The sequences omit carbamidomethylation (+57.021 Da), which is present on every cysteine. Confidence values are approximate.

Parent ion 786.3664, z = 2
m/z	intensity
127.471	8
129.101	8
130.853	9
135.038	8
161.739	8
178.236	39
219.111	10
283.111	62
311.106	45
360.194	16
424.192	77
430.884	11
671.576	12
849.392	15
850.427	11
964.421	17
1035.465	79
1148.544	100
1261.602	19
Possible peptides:
  M[Oxidation]YILADNDASSEVK | 0.90
Formula: C66H106N16O26S
Monoisotopic mass: 1570.7185 Da
Precursor mass error: -0.2 ppm
Intensity explained: 75%
Bonds covered: 5 of 13
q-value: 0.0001
Protein's organism: Trichoplusia ni
Matched peaks:
m/z 1148.544: y11
m/z 1035.465: y10
m/z 424.192: b3
m/z 283.111: a2
m/z 311.106: b2
m/z 964.421: y9
m/z 360.194: b3-CH4SO
m/z 849.392: y8
m/z 129.101: y1-H2O

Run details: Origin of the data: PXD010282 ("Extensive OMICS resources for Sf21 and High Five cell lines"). Species in the dataset: Spodoptera frugiperda and Trichoplusia ni. Conditions of this sample: strain: High Five; material: cells; extract: tryptic peptides, high pH reversed-phase prefractionated; method: MaxQuant Andromeda peak list, HCD FTMS. Protease for the digest: trypsin. Peaks come from MaxQuant's processed lists, in which most multiply charged fragments are given as 1+.